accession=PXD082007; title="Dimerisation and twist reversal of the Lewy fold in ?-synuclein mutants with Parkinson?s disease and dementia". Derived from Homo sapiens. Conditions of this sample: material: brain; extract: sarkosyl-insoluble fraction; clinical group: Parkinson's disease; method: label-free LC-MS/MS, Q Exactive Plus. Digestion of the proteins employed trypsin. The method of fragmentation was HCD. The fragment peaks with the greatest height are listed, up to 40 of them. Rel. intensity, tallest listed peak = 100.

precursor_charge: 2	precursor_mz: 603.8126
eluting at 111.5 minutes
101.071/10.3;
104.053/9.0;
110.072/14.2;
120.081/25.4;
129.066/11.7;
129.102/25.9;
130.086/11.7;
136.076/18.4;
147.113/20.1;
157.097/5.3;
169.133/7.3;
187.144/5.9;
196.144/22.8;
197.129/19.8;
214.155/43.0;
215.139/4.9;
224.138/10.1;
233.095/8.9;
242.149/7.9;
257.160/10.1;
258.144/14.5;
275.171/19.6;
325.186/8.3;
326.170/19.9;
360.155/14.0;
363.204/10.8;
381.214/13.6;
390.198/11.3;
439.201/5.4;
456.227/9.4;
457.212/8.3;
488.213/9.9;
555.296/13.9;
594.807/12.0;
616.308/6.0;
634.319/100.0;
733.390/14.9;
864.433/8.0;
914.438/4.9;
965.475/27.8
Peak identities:
y1 147.113
y2 275.171
y3 390.198
y5 634.319
y6 733.390
y7 864.433
y8 965.475
b2 242.149
y1-H2O 129.102
y1-NH3 130.086
y2-H2O 257.160
y2-NH3 258.144
y5-H2O 616.308
b2-H2O 224.138
b3-H2O 325.186
b3-NH3 326.170
b4-H2O 456.227
b4-NH3 457.212
b5-H2O 555.296
b8-H2O 914.438
a1 101.071
a2 214.155
p-H2O²⁺ 594.807
int VP-CO 169.133
int IT-CO 187.144
int VP 197.129
int IT 215.139
int TM 233.095
int PFD 360.155
int PFDQ 488.213
imm. M 104.053
imm. F 120.081
Peptide: QITMVPFDQK
Match probability: 0.99
Modifications: none
Molecular formula: C54H87N13O16S
Error: -0.7 ppm
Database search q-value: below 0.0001
Source protein: Rho GTPase-activating protein 26 (ARHGAP26, Q9UNA1)
Precursor neutral mass: 1205.611 Da
Order not shown by the fragments: Q1-I2, P6-F7